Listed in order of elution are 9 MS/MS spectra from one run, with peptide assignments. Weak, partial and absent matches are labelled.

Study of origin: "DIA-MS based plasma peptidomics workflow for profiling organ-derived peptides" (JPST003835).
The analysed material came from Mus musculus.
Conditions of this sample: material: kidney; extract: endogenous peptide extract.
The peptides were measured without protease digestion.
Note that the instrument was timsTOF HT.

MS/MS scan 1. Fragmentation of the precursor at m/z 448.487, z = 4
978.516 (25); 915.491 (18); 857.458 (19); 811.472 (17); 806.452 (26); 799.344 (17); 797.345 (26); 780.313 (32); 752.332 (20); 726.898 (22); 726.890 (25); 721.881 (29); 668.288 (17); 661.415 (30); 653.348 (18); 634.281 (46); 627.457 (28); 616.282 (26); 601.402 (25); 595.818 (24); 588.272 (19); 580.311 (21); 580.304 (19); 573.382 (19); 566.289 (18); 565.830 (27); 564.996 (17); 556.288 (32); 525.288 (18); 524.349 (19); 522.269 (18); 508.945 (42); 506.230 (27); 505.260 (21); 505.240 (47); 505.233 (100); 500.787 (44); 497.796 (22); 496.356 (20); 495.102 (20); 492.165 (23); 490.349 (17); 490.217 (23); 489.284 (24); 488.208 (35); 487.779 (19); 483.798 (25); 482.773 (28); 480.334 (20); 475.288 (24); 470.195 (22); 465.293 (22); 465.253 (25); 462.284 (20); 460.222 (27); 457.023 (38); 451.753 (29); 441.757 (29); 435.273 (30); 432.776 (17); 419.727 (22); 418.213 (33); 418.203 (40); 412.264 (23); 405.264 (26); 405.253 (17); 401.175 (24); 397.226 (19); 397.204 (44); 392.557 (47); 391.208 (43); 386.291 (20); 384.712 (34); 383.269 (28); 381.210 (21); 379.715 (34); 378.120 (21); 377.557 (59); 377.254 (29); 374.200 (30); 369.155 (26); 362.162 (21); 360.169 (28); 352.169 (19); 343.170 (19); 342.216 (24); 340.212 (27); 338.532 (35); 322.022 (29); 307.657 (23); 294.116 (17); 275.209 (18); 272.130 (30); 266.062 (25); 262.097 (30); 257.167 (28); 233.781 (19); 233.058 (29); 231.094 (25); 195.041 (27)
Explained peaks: 418.203 y3 | 505.240 y4 | 634.281 y5 | 797.345 y6 | 384.712 b7^2 | 497.796 b9^2 | 401.175 y3-NH3 | 488.208 y4-NH3 | 780.313 y6-NH3 | 653.348 y11-H2O^2 | 489.284 b9-NH3^2
Top candidate: AMHKATKLLYESRDQ [0.90]
PTMs: none
Measured neutral mass: 1789.919 Da

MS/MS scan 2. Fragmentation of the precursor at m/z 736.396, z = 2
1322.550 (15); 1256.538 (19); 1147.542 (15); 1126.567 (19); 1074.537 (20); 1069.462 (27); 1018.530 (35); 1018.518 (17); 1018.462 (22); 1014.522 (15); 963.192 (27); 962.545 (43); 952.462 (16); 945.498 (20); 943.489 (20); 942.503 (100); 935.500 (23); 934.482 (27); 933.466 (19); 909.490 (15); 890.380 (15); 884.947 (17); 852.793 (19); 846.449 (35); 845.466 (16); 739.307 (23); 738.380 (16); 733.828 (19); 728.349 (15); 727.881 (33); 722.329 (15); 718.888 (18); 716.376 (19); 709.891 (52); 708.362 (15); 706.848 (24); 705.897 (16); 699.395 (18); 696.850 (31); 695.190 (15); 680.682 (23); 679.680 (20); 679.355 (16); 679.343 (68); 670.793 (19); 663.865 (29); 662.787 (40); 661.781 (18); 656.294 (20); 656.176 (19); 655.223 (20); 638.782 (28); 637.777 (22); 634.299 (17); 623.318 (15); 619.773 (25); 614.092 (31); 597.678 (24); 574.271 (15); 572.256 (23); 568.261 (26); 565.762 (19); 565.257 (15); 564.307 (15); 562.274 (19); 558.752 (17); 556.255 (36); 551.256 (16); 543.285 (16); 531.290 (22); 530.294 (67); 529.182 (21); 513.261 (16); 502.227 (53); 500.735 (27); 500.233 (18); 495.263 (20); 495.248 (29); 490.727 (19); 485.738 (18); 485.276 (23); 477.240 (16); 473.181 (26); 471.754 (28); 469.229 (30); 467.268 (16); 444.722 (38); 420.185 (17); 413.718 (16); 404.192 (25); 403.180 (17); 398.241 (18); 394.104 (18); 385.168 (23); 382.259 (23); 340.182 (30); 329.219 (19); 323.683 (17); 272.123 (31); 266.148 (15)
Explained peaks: 942.503 y9 | 471.754 y9^2 | 329.219 b3 | 530.294 b5 | 1126.567 y11-NH3 | 398.241 b4-H2O | 513.261 b5-NH3 | 727.881 precursor-NH3^2
Top candidate: KSISNPPGSNLRTT [0.60] or something else [0.40]
Measured neutral mass: 1470.777 Da

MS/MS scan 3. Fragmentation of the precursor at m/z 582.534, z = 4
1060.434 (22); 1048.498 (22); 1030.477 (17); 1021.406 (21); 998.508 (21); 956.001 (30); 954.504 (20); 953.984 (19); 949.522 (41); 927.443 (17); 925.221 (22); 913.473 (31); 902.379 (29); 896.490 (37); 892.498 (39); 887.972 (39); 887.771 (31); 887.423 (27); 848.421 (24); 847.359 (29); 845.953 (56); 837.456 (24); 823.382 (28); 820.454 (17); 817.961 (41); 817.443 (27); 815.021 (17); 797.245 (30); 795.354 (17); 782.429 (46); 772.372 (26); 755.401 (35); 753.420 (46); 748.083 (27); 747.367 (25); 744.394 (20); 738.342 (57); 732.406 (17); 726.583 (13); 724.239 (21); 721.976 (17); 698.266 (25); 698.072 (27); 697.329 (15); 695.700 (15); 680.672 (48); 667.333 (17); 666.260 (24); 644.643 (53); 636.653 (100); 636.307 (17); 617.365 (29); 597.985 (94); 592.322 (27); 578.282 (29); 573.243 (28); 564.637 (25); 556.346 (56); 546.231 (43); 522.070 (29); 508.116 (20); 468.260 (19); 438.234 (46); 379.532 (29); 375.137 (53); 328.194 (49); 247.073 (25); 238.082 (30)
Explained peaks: 617.365 y5 | 892.498 y8 | 949.522 y9 | 753.420 y14^2 | 817.443 y16^2 | 845.953 y17^2 | 896.490 y18^2 | 597.985 y18^3 | 953.984 y19^2 | 747.367 y22^3 | 438.234 y8-NH3^2 | 744.394 y14-H2O^2 | 837.456 y17-NH3^2 | 887.972 y18-NH3^2 | 847.359 b18-NH3^2 | 578.282 precursor-NH3^4
Top candidate: SDSMDTGAGSIREAGGAFGKREK [0.90]
PTMs: none
Measured neutral mass: 2326.107 Da

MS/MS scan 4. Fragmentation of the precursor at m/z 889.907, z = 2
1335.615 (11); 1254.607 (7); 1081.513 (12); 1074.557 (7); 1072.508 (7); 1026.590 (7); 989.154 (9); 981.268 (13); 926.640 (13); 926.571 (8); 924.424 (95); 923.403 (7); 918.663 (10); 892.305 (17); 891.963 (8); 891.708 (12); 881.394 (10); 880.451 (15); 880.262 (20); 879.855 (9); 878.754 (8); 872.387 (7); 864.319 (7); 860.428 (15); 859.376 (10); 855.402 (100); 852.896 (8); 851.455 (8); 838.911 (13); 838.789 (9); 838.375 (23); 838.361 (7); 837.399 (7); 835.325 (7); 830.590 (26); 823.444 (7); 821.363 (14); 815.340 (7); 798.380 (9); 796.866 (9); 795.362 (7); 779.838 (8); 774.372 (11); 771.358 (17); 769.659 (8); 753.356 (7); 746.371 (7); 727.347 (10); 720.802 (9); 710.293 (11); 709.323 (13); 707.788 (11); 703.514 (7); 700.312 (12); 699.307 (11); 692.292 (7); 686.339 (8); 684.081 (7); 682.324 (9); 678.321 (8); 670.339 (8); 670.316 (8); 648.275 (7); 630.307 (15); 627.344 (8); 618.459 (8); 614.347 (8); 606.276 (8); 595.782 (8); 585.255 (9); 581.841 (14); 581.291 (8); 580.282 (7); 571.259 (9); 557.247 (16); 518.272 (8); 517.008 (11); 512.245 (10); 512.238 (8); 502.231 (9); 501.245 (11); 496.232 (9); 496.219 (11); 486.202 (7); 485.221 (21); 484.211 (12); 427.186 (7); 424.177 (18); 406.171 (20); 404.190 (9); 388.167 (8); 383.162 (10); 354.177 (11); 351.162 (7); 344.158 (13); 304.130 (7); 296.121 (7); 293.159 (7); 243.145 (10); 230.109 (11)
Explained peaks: 296.121 y3 | 424.177 y4 | 571.259 y5 | 699.307 y6 | 924.424 y8 | 344.158 b3 | 502.231 b5 | 727.347 b7 | 855.402 b8 | 427.186 b4-H2O | 484.211 b5-H2O | 709.323 b7-H2O | 837.399 b8-H2O | 838.375 b8-NH3 | 881.394 precursor-NH3^2 | 354.177 int(PQQ) | 496.219 int(FQGY) | 501.245 int(PQQF)
Top candidate: SQQTGPQQPQQFQGYG [0.99]
PTMs: none
Measured neutral mass: 1777.799 Da

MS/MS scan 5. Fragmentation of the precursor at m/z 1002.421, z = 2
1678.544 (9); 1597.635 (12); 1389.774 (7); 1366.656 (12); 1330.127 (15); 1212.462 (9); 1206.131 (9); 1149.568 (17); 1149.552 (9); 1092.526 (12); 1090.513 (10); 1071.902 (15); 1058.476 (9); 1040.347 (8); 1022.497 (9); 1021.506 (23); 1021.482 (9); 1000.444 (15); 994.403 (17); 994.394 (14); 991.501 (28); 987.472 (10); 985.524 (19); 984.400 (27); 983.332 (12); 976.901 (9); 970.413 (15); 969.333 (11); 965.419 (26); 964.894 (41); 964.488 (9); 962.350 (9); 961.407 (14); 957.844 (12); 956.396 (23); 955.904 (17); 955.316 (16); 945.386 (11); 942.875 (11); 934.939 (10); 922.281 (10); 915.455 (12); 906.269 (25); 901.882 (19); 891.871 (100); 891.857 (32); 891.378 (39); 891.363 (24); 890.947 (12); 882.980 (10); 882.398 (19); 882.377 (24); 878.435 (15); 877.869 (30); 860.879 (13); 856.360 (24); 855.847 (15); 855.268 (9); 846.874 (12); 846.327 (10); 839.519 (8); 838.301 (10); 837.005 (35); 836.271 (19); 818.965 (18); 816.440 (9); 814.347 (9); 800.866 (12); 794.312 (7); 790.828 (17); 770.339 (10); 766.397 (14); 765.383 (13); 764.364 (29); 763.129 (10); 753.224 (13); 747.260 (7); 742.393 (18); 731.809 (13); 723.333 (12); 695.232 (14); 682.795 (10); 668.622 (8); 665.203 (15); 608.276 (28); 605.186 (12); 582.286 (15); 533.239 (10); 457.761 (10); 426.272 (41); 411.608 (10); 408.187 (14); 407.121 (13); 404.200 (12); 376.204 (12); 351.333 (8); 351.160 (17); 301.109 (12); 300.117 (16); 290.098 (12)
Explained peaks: 351.160 y4 | 408.187 y5 | 608.276 y7 | 764.364 y8 | 964.488 y10 | 1021.506 y11 | 1092.526 y12 | 1149.568 y13 | 290.098 b3 | 855.268 b8 | 983.332 b10 | 1040.347 b11 | 855.847 b18^2 | 891.363 b19^2 | 964.894 b20^2 | 882.377 b19-H2O^2 | 955.904 b20-H2O^2 | 956.396 b20-NH3^2 | 970.413 precursor-CH4SO^2 | 891.857 b19^2 isotope
Top candidate: DSSDSM(ox)DTGAGSIREAGGAFG [0.99]
PTMs: oxidation on M6
Measured neutral mass: 2002.827 Da

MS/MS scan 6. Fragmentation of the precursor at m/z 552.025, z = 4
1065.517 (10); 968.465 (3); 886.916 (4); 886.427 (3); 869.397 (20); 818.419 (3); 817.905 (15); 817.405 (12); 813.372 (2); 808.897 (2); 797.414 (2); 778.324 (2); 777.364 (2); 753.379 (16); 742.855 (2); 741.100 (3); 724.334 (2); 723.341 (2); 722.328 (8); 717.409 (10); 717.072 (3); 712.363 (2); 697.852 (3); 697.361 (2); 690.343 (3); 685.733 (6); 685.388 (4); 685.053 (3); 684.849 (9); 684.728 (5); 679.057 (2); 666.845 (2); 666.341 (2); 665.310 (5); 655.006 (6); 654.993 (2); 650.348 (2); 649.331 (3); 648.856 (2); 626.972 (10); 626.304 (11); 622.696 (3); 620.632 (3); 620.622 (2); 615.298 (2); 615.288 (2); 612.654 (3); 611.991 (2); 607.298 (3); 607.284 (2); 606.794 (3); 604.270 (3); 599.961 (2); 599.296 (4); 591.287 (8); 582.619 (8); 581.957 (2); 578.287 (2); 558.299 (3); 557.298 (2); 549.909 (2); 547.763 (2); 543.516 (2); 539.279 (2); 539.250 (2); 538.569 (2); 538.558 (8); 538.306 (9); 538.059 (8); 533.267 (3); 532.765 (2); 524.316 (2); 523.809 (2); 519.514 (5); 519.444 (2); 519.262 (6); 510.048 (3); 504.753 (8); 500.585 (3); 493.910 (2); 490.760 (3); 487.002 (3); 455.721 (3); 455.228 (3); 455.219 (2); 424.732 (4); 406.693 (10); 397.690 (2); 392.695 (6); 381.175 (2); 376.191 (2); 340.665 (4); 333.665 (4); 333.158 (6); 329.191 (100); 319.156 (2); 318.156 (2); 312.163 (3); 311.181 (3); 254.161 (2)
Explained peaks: 329.191 y3 | 607.284 y5 | 599.296 y10^2 | 697.361 y12^2 | 611.991 y15^3 | 665.310 b5 | 333.158 b5^2 | 406.693 b6^2 | 455.219 b7^2 | 504.753 b8^2 | 578.287 b9^2 | 500.585 b12^3 | 626.304 b15^3 | 1065.517 b17^2 | 311.181 y3-H2O | 312.163 y3-NH3 | 397.690 b6-H2O^2 | 547.763 precursor-NH3^4
Top candidate: DQQHRFPVFMGRVYDPRG [0.99]
PTMs: none
Measured neutral mass: 2204.071 Da

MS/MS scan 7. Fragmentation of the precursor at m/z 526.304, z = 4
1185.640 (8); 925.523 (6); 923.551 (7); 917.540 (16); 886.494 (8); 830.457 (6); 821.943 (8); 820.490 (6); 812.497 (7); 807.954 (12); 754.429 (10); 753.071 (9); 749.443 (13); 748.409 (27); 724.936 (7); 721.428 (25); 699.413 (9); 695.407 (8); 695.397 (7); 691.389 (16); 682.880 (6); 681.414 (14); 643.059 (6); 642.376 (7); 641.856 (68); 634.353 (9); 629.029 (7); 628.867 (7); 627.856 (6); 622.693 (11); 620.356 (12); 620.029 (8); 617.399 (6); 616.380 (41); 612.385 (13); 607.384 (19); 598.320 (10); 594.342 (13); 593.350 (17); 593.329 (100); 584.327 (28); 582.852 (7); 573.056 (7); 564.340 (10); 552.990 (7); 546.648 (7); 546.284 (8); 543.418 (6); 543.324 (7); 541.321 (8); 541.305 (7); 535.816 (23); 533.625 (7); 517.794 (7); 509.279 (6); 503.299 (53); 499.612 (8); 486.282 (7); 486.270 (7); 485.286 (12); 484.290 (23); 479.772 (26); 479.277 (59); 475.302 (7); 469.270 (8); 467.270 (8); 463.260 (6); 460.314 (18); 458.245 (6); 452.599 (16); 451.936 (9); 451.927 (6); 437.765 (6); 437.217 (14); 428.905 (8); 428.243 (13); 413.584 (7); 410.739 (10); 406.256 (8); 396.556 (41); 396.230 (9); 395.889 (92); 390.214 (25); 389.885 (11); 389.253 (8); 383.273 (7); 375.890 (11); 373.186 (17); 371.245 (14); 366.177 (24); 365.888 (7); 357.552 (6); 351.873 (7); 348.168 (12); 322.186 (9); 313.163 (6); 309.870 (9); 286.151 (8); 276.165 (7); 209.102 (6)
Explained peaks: 460.314 y4 | 607.384 y5 | 721.428 y6 | 820.490 y7 | 917.540 y8 | 366.177 b3 | 437.217 b4 | 486.282 b8^2 | 535.816 b9^2 | 357.552 b9^3 | 1185.640 b10 | 593.329 b10^2 | 395.889 b10^3 | 641.856 b11^2 | 428.243 b11^3 | 691.389 b12^2 | 748.409 b13^2 | 821.943 b14^2 | 348.168 b3-H2O | 584.327 b10-H2O^2 | 682.880 b12-NH3^2 | 322.186 int(LHA) | 389.253 int(FKL) | 390.214 int(NFK) | 484.290 int(LRVD) | 503.299 int(NFKL)
Top candidate: DLHAHKLRVDPVNFKLLS [0.99]
PTMs: none
Measured neutral mass: 2101.187 Da

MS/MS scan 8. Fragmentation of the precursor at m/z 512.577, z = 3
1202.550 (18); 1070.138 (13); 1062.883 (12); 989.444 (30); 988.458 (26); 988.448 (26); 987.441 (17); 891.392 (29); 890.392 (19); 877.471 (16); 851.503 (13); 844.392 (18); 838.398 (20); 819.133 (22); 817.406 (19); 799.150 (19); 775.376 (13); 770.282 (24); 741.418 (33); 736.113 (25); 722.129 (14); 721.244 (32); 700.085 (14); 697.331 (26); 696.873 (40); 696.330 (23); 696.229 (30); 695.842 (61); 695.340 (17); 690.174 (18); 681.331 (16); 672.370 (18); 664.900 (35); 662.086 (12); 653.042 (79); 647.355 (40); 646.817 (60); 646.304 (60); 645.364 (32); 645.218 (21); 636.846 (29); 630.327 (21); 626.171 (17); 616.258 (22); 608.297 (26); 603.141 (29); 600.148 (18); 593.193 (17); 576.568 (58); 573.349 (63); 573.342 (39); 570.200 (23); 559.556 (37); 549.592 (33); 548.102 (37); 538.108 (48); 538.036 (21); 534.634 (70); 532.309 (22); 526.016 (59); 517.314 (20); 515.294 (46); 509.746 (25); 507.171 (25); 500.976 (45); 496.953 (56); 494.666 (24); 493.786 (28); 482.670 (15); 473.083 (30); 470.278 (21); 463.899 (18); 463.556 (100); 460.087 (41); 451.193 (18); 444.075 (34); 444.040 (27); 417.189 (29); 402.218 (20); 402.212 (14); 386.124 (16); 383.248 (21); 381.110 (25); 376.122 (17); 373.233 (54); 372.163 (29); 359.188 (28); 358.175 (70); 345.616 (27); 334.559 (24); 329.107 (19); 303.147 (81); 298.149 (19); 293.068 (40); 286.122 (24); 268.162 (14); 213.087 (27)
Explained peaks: 303.147 y2 | 402.212 y3 | 515.294 y4 | 630.327 y5 | 890.392 y7 | 509.746 y8^2 | 646.304 y11^2 | 463.556 y12^3 | 775.376 b7 | 608.297 b11-H2O^2
Top candidate: FPDGTKEMDIVFH [0.90]
PTMs: none
Measured neutral mass: 1534.709 Da

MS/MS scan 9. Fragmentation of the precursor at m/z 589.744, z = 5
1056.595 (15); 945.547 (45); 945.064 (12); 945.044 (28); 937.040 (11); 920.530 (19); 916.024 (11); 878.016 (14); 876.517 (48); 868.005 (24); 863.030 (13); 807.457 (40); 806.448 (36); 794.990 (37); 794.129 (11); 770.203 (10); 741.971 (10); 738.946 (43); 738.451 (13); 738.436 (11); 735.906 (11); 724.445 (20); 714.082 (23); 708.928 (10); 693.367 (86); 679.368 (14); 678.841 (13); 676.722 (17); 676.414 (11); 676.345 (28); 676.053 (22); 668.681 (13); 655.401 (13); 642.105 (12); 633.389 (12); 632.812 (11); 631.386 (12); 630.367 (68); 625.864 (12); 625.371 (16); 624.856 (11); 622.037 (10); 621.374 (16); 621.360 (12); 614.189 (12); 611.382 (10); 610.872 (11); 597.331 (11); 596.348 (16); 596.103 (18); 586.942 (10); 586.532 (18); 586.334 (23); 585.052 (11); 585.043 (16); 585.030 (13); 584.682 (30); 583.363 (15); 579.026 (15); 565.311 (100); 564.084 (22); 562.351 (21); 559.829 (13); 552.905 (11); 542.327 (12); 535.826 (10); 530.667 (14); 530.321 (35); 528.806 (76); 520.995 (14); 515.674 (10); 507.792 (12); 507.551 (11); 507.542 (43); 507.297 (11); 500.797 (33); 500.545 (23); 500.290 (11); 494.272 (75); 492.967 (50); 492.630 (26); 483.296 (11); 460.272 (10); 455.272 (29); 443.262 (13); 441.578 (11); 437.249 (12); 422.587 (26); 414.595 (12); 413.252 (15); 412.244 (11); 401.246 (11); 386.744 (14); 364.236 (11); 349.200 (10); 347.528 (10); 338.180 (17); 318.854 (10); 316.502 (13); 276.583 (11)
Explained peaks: 437.249 y3 | 494.272 y4 | 565.311 y5 | 693.367 y6 | 806.448 y7 | 460.272 y8^2 | 1056.595 y9 | 528.806 y9^2 | 597.331 y10^2 | 422.587 b10^3 | 738.451 b12^2 | 492.630 b12^3 | 794.990 b13^2 | 530.321 b13^3 | 876.517 b14^2 | 584.682 b14^3 | 945.044 b15^2 | 630.367 b15^3 | 676.053 b16^3 | 794.129 b19^3 | 676.345 y6-NH3 | 624.856 b10-NH3^2 | 868.005 b14-NH3^2 | 586.334 precursor-NH3^5 | 364.236 int(HLL) | 586.532 precursor-NH3^5 isotope | 945.547 b15^2 isotope
Top candidate: (ac)-AEARKRRELLPLIYHHLLQAGYVR [0.90]
PTMs: acetylation on the N-terminus
Measured neutral mass: 2943.684 Da